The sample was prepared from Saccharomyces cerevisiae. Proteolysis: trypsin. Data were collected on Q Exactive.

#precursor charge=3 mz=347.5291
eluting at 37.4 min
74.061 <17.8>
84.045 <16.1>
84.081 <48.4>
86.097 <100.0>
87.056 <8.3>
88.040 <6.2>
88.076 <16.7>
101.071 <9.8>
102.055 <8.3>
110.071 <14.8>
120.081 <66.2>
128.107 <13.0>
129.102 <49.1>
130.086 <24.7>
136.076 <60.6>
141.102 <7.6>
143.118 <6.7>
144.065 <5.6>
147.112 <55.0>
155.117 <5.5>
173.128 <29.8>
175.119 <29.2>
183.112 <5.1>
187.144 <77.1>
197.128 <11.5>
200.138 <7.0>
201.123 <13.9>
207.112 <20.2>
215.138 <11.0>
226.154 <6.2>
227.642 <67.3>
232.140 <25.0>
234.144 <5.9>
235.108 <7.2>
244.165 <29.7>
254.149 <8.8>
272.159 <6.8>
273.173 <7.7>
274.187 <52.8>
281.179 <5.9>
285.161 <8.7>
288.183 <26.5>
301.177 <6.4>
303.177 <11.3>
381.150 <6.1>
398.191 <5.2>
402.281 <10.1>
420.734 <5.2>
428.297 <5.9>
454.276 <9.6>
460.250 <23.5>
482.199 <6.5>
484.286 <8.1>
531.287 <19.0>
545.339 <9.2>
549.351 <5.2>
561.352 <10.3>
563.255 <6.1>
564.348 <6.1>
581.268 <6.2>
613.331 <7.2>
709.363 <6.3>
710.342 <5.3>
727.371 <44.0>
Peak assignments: y1 +K at 147.112 | y1^2 at 74.061 | y4 +HTV at 484.286 | y5 +E at 613.331 | y6 +N at 727.371 | y7^2 +I at 420.734 | b2 +VT at 201.123 | y1-18 at 129.102 | y1-17 at 130.086 | y6-18 at 709.363 | y6-17 at 710.342 | b2-18 at 183.112 | a2 at 173.128 | internal NEH at 381.150 | internal NEHT at 482.199 | imm(E-18) at 84.045 | imm(K-17) at 84.081 | imm(L/I) at 86.097 | imm(N) at 87.056 | imm(E) at 102.055 | imm(H) at 110.071
Sequence: VTINEHTVK
Estimated probability: 99%
Theoretical neutral mass: 1039.5662 Da | Measured neutral mass: 1039.565 Da